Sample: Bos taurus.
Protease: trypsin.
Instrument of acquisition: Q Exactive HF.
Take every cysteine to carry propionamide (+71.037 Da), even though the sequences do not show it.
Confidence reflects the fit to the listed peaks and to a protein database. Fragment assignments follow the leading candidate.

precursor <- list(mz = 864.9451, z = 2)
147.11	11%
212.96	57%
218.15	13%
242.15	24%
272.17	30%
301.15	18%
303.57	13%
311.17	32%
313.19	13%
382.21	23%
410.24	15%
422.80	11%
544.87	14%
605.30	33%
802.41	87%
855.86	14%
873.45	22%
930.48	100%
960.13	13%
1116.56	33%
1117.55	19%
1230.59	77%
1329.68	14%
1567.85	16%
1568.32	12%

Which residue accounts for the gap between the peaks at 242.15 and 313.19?
The peaks are 71.04 apart, matching alanine (A) with residue mass 71.04.

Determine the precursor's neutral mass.
Computed: 1727.876 Da. Method: (m/z − 1.00728) × 2.

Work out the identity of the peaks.
272.17 [y2 +PR], 802.41 [y7], 873.45 [y8 +A], 930.48 [y9 +G], 1116.56 [y10 +W], 1230.59 [y11 +N], 1329.68 [y12 +V], 242.15 [b3 +AAV], 313.19 [b4 +A], 382.21 [b5-H2O], 301.15 [int(SVN)]

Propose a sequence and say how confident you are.
#1 AAVASVNWGAPSQAFPR (very strong)

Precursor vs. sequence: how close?
The error is +0.7 ppm relative to the theoretical m/z of 864.9445.